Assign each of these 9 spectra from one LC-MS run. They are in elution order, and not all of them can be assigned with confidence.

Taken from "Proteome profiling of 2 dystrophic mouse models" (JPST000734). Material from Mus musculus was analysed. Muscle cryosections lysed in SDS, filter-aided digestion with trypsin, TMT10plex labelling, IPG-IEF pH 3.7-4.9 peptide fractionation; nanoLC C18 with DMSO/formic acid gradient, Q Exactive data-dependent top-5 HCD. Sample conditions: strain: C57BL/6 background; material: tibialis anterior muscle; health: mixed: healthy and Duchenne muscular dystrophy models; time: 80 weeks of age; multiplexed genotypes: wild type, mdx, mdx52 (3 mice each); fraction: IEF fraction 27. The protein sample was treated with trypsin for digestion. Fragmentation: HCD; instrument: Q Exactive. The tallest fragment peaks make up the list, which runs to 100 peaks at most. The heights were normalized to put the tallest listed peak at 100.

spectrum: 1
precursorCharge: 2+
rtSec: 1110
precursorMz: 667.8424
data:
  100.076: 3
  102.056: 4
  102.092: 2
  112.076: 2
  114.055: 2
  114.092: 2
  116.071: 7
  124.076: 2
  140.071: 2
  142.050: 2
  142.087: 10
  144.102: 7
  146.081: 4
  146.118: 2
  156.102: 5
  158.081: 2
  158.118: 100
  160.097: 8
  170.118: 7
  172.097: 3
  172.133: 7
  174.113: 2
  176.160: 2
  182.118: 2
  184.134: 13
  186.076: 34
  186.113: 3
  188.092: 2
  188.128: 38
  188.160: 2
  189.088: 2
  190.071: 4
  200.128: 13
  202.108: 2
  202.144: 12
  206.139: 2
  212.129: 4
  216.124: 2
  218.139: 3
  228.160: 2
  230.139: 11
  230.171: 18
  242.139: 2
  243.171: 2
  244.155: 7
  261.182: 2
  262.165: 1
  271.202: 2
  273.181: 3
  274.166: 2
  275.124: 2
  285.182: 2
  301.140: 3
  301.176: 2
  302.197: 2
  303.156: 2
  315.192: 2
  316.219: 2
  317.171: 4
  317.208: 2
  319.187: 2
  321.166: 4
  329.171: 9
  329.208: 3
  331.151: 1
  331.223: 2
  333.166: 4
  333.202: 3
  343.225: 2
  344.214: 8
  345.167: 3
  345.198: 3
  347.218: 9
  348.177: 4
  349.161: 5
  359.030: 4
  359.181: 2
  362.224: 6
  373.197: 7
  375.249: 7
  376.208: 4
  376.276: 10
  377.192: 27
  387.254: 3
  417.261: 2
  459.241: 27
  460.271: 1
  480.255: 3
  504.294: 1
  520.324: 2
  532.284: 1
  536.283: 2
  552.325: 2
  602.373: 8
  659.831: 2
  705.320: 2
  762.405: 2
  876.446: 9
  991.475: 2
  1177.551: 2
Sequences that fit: {"(tmt)-NN(deam)NC(cam)PEK(tmt)": "70%"}
Peak identities: 102.056 imm(E), 230.171 intact tag, 316.219 a(1), 344.214 b(1), 376.276 y(1), 459.241 b(2), 602.373 y(3), 762.405 y(4), 876.446 y(5), 991.475 y(6)

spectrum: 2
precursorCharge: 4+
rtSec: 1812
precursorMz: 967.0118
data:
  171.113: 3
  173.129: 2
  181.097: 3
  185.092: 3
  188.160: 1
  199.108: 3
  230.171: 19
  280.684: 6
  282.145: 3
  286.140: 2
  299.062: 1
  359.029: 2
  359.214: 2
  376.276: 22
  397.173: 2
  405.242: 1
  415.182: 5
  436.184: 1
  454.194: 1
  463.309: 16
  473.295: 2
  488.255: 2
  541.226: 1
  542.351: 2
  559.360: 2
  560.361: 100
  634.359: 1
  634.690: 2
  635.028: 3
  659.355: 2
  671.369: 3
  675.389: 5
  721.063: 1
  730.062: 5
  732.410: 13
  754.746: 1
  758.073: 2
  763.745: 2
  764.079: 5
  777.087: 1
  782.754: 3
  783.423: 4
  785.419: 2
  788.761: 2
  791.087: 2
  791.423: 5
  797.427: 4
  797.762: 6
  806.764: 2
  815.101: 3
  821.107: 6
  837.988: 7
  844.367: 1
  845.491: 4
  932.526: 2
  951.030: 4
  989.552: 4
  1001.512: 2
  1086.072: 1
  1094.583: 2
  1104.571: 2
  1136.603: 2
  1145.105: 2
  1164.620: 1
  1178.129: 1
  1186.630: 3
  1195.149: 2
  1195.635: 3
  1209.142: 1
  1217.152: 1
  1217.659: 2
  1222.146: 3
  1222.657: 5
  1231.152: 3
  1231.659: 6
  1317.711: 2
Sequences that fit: {"(tmt)-EENK(tmt)TQEK(tmt)PEGTETTAPTTN(deam)GSLGDPSK(tmt) picked at isotope +1": "90%"}
Taxon: Mus musculus | Order taken from the database: N3-E7, P9-E10, G11-E13, P17-T19
Peak identities: 171.113 LG internal, 181.097 PT-H2O internal, 185.092 PS internal, 199.108 PT internal, 230.171 intact tag, 280.684 y(3)++, 286.140 LGD internal, 359.214 b(1), 376.276 y(1), 415.182 PTTN(deam) internal, 463.309 y(2), 488.255 b(2), 542.351 y(3)-H2O, 560.361 y(3), 634.359 b(10)+++, 634.690 b(10)+++ isotope, 635.028 b(10)+++ 2nd isotope, 659.355 b(7)++, 675.389 y(4), 730.062 b(13)+++, 732.410 y(5), 763.745 b(14)+++, 764.079 b(14)+++ isotope, 797.427 b(15)+++, 797.762 b(15)+++ isotope, 821.107 b(16)+++, 837.988 b(8)++, 845.491 y(6), 932.526 y(7), 951.030 b(10)++, 989.552 y(8), 1086.072 b(13)-NH3++, 1094.583 b(13)++, 1104.571 y(9), 1136.603 b(14)-NH3++, 1145.105 b(14)++, 1186.630 b(15)-H2O++, 1195.635 b(15)++, 1222.146 b(16)-H2O++, 1222.657 b(16)-H2O++ isotope, 1231.152 b(16)++, 1231.659 b(16)++ isotope, 1317.711 b(7)

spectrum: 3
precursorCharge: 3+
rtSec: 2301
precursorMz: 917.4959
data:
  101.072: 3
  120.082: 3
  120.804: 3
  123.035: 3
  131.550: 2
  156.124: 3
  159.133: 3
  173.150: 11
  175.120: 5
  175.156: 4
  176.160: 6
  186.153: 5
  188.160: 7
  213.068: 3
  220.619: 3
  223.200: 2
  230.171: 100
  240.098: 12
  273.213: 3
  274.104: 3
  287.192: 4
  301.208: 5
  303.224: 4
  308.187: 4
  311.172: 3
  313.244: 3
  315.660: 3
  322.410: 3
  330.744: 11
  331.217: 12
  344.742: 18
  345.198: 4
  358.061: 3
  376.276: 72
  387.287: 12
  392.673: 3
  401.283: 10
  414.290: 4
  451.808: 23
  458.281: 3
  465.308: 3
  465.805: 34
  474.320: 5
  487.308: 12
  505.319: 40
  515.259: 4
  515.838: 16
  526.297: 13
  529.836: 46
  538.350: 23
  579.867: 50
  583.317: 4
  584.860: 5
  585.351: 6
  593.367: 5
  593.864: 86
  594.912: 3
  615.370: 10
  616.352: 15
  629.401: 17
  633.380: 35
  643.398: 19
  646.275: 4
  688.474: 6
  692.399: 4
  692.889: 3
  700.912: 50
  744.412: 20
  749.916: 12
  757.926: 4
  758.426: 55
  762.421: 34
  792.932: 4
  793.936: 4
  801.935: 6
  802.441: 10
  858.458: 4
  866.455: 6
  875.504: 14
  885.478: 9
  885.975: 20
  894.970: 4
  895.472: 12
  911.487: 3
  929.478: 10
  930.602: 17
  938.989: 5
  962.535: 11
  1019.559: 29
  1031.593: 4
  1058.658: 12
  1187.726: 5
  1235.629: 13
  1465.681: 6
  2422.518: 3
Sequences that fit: {"(tmt)-TK(tmt)LEQQVDDSEGSLEQEK(tmt)": "75%"}
Peak identities: 101.072 imm(Q), 230.171 intact tag, 274.104 SEG internal, 303.224 a(1), 308.187 y(3)-H2O++, 331.217 b(1), 344.742 b(2)++, 376.276 y(1), 401.283 b(3)++, 465.805 b(4)++, 487.308 y(2)-H2O, 505.319 y(2), 529.836 b(5)++, 584.860 b(6)-H2O++, 585.351 b(6)-NH3++, 593.864 b(6)++, 615.370 y(3)-H2O, 616.352 y(3)-NH3, 633.380 y(3), 643.398 b(7)++, 688.474 b(2), 692.399 b(8)-NH3++, 700.912 b(8)++, 744.412 y(4)-H2O, 749.916 b(9)-NH3++, 758.426 b(9)++, 762.421 y(4), 792.932 b(10)-H2O++, 801.935 b(10)++, 802.441 b(10)++ isotope, 866.455 b(11)++, 875.504 y(5), 885.975 b(12)-H2O++, 894.970 b(12)++, 911.487 parent-H2O+++, 929.478 b(13)-H2O++, 930.602 b(4), 962.535 y(6), 1019.559 y(7), 1058.658 b(5), 1235.629 y(9), 1465.681 y(11)

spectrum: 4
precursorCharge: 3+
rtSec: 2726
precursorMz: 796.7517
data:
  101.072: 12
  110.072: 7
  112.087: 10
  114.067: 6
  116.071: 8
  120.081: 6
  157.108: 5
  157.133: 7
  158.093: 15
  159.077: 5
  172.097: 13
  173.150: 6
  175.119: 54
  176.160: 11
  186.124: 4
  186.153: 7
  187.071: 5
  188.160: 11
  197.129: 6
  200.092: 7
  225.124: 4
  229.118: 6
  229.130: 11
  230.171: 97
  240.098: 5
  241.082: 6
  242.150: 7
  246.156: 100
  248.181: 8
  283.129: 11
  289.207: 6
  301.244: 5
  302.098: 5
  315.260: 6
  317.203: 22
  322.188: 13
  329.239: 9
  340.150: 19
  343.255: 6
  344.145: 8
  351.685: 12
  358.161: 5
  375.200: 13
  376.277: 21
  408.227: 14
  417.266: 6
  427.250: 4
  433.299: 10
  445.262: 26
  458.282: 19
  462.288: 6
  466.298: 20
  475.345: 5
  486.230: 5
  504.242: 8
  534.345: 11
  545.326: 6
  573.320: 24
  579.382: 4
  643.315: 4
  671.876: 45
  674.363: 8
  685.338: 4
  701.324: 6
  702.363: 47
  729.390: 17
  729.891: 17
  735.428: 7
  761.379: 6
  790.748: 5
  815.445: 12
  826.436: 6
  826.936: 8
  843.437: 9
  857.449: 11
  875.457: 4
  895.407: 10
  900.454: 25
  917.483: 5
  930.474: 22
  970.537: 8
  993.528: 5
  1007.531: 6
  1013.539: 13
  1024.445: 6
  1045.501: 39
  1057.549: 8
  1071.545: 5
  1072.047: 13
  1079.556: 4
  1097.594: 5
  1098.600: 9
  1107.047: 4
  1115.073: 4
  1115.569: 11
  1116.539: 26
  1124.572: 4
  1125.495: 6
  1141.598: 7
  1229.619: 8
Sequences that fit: {"(tmt)-SQQELDDALQIGSLREEAR picked at isotope +1": "99%"}
Taxon: Mus musculus | Order taken from the database: Q10-I11, G12-R15
Peak identities: 101.072 imm(Q), 112.087 imm(R-NH3), 157.108 y(1)-H2O, 158.093 y(1)-NH3, 159.077 DA-CO internal, 175.119 y(1), 187.071 DA internal, 229.118 LD internal, 229.130 y(2)-NH3, 230.171 intact tag, 242.150 LQ internal, 246.156 y(2), 289.207 a(1), 302.098 DDA internal, 317.203 b(1), 340.150 ELD-H2O internal, 344.145 LDD internal, 358.161 ELD internal, 375.200 y(3), 417.266 a(2), 427.250 b(2)-H2O, 445.262 b(2), 486.230 y(4)-H2O, 504.242 y(4), 545.326 a(3), 573.320 b(3), 643.315 y(5)-NH3, 671.876 y(12)++, 674.363 a(4), 685.338 b(4)-NH3, 702.363 b(4), 729.390 y(13)++, 729.891 y(13)++ isotope, 790.748 parent-NH3+++, 815.445 b(5), 843.437 y(15)++, 900.454 y(8)-NH3, 917.483 y(8), 930.474 b(6), 1013.539 y(9)-NH3, 1045.501 b(7), 1071.545 b(17)++, 1072.047 b(17)++ isotope, 1116.539 b(8), 1141.598 y(10)-NH3, 1229.619 b(9)

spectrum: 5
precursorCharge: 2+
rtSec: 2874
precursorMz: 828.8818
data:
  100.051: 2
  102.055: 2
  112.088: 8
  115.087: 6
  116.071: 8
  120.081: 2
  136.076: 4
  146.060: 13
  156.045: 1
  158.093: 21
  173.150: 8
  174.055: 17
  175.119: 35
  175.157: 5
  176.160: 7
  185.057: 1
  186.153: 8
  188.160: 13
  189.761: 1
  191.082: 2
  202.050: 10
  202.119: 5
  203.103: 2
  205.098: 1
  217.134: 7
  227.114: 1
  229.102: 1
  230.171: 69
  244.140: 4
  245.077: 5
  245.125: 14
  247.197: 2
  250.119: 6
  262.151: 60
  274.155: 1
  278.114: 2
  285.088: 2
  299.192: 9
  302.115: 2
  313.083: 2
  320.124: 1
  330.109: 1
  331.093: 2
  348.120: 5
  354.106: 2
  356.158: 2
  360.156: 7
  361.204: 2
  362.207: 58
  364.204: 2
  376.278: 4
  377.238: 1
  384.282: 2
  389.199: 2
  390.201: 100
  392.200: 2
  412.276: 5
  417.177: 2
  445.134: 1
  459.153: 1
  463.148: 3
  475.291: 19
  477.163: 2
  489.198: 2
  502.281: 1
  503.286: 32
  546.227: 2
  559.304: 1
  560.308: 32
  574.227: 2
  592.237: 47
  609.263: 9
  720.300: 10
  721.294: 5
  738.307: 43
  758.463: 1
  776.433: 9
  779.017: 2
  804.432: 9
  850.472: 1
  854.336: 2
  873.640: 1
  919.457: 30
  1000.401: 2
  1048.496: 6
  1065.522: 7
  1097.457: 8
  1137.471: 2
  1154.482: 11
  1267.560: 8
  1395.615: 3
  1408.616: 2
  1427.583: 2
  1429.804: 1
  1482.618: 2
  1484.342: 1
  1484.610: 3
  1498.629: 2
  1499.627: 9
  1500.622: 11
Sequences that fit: {"(tmt)-C(cam)LGPFDEW(diox)ESR": "90%"}
Mass error: +2.3 ppm | Taxon: Mus musculus | Order taken from the database: W8-E9
Peak identities: 102.055 imm(E), 112.088 imm(R-NH3), 120.081 imm(F), 158.093 y(1)-NH3, 175.119 y(1), 230.171 intact tag, 244.140 y(2)-H2O, 245.077 DE internal, 245.125 y(2)-NH3, 262.151 y(2), 320.124 EW(diox)-CO internal, 330.109 EW(diox)-H2O internal, 348.120 EW(diox) internal, 360.156 PFD internal, 362.207 a(1), 390.201 b(1), 417.177 GPFD internal, 445.134 DEW(diox)-H2O internal, 459.153 EW(diox)E-H2O internal, 463.148 DEW(diox) internal, 475.291 a(2), 477.163 EW(diox)E internal, 489.198 PFDE internal, 503.286 b(2), 560.308 b(3), 592.237 y(4)-NH3, 609.263 y(4), 720.300 y(5)-H2O, 738.307 y(5), 776.433 a(5), 804.432 b(5), 919.457 b(6), 1000.401 y(7), 1048.496 b(7), 1097.457 y(8), 1154.482 y(9), 1267.560 y(10), 1395.615 b(9)

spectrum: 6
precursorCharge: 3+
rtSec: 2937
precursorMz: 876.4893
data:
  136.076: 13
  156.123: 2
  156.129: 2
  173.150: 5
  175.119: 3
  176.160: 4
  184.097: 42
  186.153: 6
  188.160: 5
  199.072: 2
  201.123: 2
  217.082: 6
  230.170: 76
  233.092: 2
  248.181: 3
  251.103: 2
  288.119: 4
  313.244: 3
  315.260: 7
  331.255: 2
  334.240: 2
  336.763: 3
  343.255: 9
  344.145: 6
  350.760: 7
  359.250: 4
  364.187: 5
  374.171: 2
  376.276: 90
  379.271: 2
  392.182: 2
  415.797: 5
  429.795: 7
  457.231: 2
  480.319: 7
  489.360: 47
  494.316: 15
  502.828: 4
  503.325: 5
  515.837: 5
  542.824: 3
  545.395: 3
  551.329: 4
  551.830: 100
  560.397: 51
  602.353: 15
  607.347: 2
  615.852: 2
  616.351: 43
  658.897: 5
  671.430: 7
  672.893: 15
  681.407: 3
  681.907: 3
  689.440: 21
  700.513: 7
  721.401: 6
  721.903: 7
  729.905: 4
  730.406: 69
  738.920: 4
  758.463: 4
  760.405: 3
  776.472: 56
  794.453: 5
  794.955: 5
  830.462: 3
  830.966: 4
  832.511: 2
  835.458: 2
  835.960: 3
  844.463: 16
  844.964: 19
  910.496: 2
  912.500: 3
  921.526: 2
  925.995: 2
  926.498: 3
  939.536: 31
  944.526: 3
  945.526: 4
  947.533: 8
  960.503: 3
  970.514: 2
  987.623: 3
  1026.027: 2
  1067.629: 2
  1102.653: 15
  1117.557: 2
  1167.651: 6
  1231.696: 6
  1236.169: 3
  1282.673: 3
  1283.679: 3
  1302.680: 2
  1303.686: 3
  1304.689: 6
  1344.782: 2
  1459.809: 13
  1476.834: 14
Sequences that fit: {"(tmt)-LK(tmt)GTEDELDK(succ)YSEALK(tmt) picked at isotope +1": "90%"}
Order taken from the database: none
Peak identities: 136.076 imm(Y), 199.072 SE-H2O internal, 217.082 SE internal, 230.170 intact tag, 233.092 YS-H2O internal, 251.103 YS internal, 288.119 GTE internal, 315.260 a(1), 343.255 b(1), 344.145 DK(succ) internal, 350.760 b(2)++, 359.250 y(1)-NH3, 364.187 K(succ)Y-CO internal, 376.276 y(1), 379.271 b(3)++, 392.182 K(succ)Y internal, 429.795 b(4)++, 457.231 LDK(succ) internal, 489.360 y(2), 494.316 b(5)++, 542.824 b(6)-H2O++, 551.830 b(6)++, 560.397 y(3), 607.347 b(7)-H2O++, 616.351 b(7)++, 671.430 y(4)-H2O, 672.893 b(8)++, 689.440 y(4), 700.513 b(2), 721.401 b(9)-H2O++, 721.903 b(9)-H2O++ isotope, 730.406 b(9)++, 758.463 y(5)-H2O, 776.472 y(5), 835.458 b(10)-H2O++, 835.960 b(10)-H2O++ isotope, 844.463 b(10)++, 844.964 b(10)++ isotope, 921.526 y(6)-H2O, 925.995 b(11)++, 926.498 b(11)++ isotope, 939.536 y(6), 960.503 b(12)-H2O++, 987.623 b(5), 1102.653 b(6), 1167.651 y(7), 1231.696 b(7), 1282.673 y(8), 1283.679 y(8) isotope, 1344.782 b(8), 1459.809 b(9)

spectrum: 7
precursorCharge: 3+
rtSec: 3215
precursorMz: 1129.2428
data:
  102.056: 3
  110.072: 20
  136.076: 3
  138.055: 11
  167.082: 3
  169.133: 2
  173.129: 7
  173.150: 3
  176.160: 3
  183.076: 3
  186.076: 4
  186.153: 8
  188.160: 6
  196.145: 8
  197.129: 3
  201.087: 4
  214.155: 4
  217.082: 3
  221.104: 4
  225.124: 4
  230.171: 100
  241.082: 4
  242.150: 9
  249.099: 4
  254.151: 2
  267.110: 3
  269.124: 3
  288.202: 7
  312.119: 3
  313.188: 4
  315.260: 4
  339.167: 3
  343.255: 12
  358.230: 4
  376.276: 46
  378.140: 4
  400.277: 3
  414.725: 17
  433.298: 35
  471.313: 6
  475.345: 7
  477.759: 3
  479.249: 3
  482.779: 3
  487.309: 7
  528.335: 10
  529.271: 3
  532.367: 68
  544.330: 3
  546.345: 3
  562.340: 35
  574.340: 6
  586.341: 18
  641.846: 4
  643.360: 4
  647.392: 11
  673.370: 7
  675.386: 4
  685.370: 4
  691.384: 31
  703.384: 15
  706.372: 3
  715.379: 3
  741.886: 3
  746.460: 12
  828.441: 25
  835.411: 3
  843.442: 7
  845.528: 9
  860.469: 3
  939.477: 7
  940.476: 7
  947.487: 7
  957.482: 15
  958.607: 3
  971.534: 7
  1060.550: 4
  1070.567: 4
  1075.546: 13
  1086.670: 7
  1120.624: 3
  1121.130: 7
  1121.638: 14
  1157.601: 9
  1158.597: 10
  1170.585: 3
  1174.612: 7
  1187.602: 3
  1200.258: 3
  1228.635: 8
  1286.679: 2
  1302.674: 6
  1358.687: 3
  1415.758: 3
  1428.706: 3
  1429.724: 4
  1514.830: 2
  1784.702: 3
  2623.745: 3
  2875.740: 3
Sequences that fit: {"QIDQEK(tmt)SELQASLEEAEASLEHEEGK(tmt)": "99%"}
Mass error: +3.8 ppm | Taxon: Mus musculus | Order taken from the database: Q1-I2, D3-K6, S7-E8, L9-E15, A16-E17
Peak identities: 102.056 imm(E), 110.072 imm(H), 214.155 a(2), 225.124 b(2)-NH3, 230.171 intact tag, 242.150 b(2), 313.188 LQA internal, 339.167 b(3)-H2O, 376.276 y(1), 414.725 y(5)++, 433.298 y(2), 477.759 b(6)-NH3++, 479.249 y(6)++, 544.330 y(3)-H2O, 562.340 y(3), 574.340 EK(tmt)S internal, 641.846 b(9)-H2O++, 673.370 y(4)-H2O, 691.384 y(4), 703.384 EK(tmt)SE internal, 706.372 b(10)-NH3++, 741.886 b(11)-NH3++, 828.441 y(5), 939.477 y(6)-H2O, 940.476 y(6)-H2O isotope, 957.482 y(6), 971.534 b(6), 1070.567 y(7), 1157.601 y(8), 1158.597 y(8) isotope, 1170.585 b(8)-NH3, 1187.602 b(8), 1228.635 y(9), 1428.706 y(11)

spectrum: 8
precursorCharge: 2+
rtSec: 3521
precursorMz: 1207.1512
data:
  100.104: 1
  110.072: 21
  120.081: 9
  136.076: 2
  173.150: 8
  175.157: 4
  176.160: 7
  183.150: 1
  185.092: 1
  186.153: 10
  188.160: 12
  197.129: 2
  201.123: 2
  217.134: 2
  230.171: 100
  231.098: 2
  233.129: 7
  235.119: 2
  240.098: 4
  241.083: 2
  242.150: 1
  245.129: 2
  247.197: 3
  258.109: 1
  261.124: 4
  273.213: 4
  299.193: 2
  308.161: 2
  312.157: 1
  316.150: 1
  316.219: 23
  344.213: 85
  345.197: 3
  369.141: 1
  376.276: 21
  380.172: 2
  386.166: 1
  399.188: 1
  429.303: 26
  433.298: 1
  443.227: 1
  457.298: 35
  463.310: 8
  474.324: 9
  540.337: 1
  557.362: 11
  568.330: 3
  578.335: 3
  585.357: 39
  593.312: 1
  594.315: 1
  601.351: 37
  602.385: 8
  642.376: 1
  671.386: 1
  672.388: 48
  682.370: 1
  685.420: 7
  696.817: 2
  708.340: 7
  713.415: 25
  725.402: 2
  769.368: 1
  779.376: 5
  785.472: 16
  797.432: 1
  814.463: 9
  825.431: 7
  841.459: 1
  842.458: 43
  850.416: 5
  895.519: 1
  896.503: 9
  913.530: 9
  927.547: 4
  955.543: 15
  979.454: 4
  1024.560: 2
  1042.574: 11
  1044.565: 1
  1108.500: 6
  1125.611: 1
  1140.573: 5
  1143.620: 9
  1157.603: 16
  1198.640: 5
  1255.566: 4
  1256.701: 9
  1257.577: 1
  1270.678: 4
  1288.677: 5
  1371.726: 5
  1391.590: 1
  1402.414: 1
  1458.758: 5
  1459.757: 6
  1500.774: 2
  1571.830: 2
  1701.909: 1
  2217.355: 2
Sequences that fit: {"(tmt)-NLQQEISDLTEQIAE(-h2o)GGK(tmt)": "90%"}
Mass error: -1.0 ppm | Order taken from the database: E15-G16
Peak identities: 201.123 IS internal, 230.171 intact tag, 231.098 TE internal, 240.098 AE(-h2o)G internal, 242.150 LQ internal, 258.109 QE internal, 316.150 ISD internal, 316.219 a(1), 344.213 b(1), 376.276 y(1), 386.166 QQE internal, 429.303 a(2), 433.298 y(2), 457.298 b(2), 557.362 a(3), 568.330 b(3)-NH3, 585.357 b(3), 601.351 y(4), 672.388 y(5), 685.420 a(4), 713.415 b(4), 785.472 y(6), 814.463 a(5), 825.431 b(5)-NH3, 842.458 b(5), 895.519 y(7)-H2O, 896.503 y(7)-NH3, 913.530 y(7), 927.547 a(6), 955.543 b(6), 1024.560 b(7)-H2O, 1042.574 b(7), 1125.611 y(9)-H2O, 1140.573 b(8)-NH3, 1143.620 y(9), 1157.603 b(8), 1198.640 parent-NH3++, 1256.701 y(10), 1270.678 b(9), 1371.726 b(10), 1458.758 y(12), 1459.757 y(12) isotope, 1500.774 b(11)

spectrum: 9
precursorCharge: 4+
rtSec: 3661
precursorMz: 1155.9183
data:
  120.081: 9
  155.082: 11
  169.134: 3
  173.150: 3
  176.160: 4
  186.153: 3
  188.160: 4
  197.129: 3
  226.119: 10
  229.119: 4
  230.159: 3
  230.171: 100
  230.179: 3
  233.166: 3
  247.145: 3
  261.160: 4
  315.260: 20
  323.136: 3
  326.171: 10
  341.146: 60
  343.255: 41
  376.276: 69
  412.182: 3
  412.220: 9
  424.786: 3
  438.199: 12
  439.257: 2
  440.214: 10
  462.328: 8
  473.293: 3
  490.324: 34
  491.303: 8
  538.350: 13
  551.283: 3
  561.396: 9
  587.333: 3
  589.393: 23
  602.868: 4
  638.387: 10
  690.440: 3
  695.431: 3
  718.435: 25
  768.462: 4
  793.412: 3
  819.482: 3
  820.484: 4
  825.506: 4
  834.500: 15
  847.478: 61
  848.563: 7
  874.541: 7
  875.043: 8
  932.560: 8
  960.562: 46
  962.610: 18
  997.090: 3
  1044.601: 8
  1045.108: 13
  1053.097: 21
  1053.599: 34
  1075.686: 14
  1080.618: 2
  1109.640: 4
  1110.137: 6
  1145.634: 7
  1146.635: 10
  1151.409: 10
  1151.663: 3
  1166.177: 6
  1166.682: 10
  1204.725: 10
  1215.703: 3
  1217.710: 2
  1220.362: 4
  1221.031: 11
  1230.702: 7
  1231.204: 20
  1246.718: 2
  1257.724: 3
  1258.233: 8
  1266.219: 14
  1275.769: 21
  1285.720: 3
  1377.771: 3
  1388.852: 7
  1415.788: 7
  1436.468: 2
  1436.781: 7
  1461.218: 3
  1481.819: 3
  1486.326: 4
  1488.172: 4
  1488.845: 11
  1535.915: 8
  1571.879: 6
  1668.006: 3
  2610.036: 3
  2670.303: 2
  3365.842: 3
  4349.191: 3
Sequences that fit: {"(tmt)-LFVEEIPVEIIRPPQDILEAPGADVIFLAELNK(tmt)DK(tmt) picked at isotope +2": "99%"}
Taxon: Mus musculus | Order taken from the database: P7-E9, I10-R12, P13-D16, P21-D24, V25-I26
Peak identities: 120.081 imm(F), 155.082 PG internal, 169.134 PV-CO internal, 197.129 PV internal, 226.119 PQ internal, 229.119 VE internal, 230.171 intact tag, 233.166 IF-CO internal, 247.145 FV internal, 261.160 IF internal, 315.260 a(1), 326.171 PVE internal, 341.146 PQD internal, 343.255 b(1), 376.276 y(1), 424.786 y(3)++, 438.199 PPQD internal, 439.257 EIPV internal, 440.214 PGADV internal, 462.328 a(2), 473.293 y(2)-H2O, 490.324 b(2), 491.303 y(2), 538.350 y(5)++, 551.283 PPQDI internal, 561.396 a(3), 587.333 NK(tmt)D internal, 589.393 b(3), 602.868 y(6)++, 638.387 y(7)++, 690.440 a(4), 718.435 b(4), 768.462 y(9)++, 819.482 a(5), 820.484 a(5) isotope, 834.500 b(12)++, 847.478 b(5), 848.563 y(3), 874.541 y(11)++, 875.043 y(11)++ isotope, 932.560 a(6), 960.562 b(6), 962.610 y(4), 1044.601 y(15)++, 1045.108 y(15)++ isotope, 1053.097 b(16)++, 1053.599 b(16)++ isotope, 1075.686 y(5), 1109.640 b(17)++, 1110.137 b(17)++ isotope, 1166.177 b(18)++, 1166.682 b(18)++ isotope, 1204.725 y(6), 1220.362 y(29)+++, 1230.702 b(19)++, 1231.204 b(19)++ isotope, 1257.724 y(19)++, 1258.233 y(19)++ isotope, 1266.219 b(20)++, 1275.769 y(7), 1285.720 b(9), 1388.852 y(8), 1535.915 y(9), 1668.006 b(12)